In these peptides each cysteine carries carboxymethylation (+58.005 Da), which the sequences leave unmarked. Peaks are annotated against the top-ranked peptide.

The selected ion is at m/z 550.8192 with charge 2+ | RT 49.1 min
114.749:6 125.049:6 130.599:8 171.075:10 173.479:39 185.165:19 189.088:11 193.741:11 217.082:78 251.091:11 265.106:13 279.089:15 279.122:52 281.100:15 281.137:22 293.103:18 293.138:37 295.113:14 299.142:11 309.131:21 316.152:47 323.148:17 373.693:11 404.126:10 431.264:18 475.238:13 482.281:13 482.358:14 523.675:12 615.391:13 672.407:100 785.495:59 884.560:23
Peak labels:
y7+ 672.407
b2+ 217.082
y8+ 785.495
b3+ 316.152
y9+ 884.560
y4+ 431.264
y6+ 615.391
a2+ 189.088
Peptide matches:
#1 TDVLGAINGIK (confident)
PTMs: none
Formula: C48H85N13O16
Intensity explained: 46%
Bond coverage: 5 of 10
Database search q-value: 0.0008
From protein: COL6A (MEDL_55952, A0A8S3URJ1)
Organism: Mytilus edulis
Order taken from the database: T1-D2, A6-I7, N8-K11

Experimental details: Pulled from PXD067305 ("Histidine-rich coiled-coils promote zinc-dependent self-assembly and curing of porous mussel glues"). Source organism: Mytilus edulis. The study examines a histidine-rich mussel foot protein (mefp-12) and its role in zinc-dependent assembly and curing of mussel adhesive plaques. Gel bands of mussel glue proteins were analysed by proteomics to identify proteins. Proteins were proteolysed with trypsin. Note that the instrument was Orbitrap Fusion.